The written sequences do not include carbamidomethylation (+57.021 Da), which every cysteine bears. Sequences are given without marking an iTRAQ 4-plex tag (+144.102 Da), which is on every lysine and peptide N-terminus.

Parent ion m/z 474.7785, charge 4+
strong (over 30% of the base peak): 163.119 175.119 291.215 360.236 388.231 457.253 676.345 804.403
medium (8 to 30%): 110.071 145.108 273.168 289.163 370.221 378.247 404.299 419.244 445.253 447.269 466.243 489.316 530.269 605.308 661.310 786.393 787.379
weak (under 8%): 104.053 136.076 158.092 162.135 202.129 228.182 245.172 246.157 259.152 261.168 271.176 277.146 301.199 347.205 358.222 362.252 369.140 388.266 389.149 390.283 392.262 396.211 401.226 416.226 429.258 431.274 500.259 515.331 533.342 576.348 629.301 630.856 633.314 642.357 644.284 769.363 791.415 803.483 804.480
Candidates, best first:
- GVQLQTHPNVDKK, 85%
Molecular formula: C75[13C]9H142N23[15N]3O23
Calculated mass: 1895.0954 Da
Explained intensity: 13%
Backbone bonds with an ion: 4 of 12
From protein: Coatomer subunit delta (Arcn1, Q5XJY5)
Location: 324-336
Order taken from the database: L4-K12
What each peak is: 291.215 (y1), 145.108 (intact tag), 110.071 (Imm-H), 429.258 (b3), 202.129 (b1), 301.199 (b2)

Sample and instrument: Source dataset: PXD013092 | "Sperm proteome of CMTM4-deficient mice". The sample under study is from Mus musculus. Recorded for this sample: material: sperm; itraq mix: Cmtm4 knockout and wild type. The digesting enzyme was trypsin. Note that the instrument was Q Exactive.